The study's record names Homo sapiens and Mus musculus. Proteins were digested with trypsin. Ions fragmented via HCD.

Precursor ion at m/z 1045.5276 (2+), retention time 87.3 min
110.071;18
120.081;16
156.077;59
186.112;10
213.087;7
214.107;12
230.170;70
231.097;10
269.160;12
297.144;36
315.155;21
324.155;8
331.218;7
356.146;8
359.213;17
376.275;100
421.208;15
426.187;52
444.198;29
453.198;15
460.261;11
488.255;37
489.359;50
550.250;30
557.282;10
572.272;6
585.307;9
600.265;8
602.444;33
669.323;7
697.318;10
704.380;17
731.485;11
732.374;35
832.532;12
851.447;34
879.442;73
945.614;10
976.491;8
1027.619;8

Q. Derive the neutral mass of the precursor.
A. It comes to 2089.041 Da, via (m/z − 1.00728) × 2.

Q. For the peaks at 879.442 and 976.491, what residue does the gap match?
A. The spacing of 97.049 matches proline (P), whose residue mass is 97.053.

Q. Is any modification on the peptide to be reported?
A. Yes, the following: a TMT 6/10/11-plex tag on the N-terminus.

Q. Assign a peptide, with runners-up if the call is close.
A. (tmt)-EEPFFPPPEEFVFIH - 99%

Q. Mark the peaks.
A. 110.07 imm H, 120.08 imm F, 156.08 y1, 230.17 cleaved tag, 269.16 y2, 324.16 int(PPE), 331.22 a1, 356.15 int(PEE), 359.21 b1, 421.21 int(PPPE), 453.20 int(PPEE), 460.26 a2, 488.26 b2, 550.25 int(PPPEE), 585.31 b3, 600.27 int(PPEEF), 697.32 int(PPPEEF), 704.38 a4, 732.37 b4, 851.45 a5, 879.44 b5, 976.49 b6

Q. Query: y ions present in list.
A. y1 and y2.

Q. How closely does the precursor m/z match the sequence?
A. Calculated m/z: 1045.5273; error: +0.3 ppm.